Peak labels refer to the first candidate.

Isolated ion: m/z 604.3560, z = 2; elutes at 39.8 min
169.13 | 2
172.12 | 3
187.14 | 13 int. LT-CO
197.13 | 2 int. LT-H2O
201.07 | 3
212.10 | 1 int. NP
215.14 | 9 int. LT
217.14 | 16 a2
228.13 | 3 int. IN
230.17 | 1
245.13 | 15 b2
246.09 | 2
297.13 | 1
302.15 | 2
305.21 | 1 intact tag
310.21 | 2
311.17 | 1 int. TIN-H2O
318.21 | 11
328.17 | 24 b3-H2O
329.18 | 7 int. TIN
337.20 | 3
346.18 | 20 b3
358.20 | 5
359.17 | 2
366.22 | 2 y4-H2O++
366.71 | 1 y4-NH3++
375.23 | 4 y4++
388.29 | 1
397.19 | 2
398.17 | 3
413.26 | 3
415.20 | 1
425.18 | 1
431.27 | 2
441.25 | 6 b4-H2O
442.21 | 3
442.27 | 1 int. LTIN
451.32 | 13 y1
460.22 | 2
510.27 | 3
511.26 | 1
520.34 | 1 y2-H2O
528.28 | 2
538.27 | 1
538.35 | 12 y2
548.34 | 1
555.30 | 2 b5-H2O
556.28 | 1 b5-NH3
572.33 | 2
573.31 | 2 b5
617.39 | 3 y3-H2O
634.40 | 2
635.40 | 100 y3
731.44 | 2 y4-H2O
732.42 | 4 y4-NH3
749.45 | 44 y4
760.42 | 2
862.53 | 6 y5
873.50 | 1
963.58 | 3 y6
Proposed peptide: MLTINPSK[+304.2071]
Confidence in the match: 99%
Modified residues: a TMTpro tag on K8
Chemical formula: C47[13C]7H95N11[15N]2O15S
Mass error: +0.6 ppm
Matched intensity: 82%
Backbone bonds with an ion: 6 of 7
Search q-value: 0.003
Source protein: Calcium/calmodulin-dependent protein kinase type II subunit alpha (Camk2a, P11798)
Species: Mus musculus

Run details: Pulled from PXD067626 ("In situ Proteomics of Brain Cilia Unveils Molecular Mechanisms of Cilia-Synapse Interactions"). The biological material was derived from Mus musculus. Experimental condition: extract: streptavidin-enriched biotinylated proteins; fraction: fraction 11. Digestion protease: trypsin. Peptide fragmentation: HCD.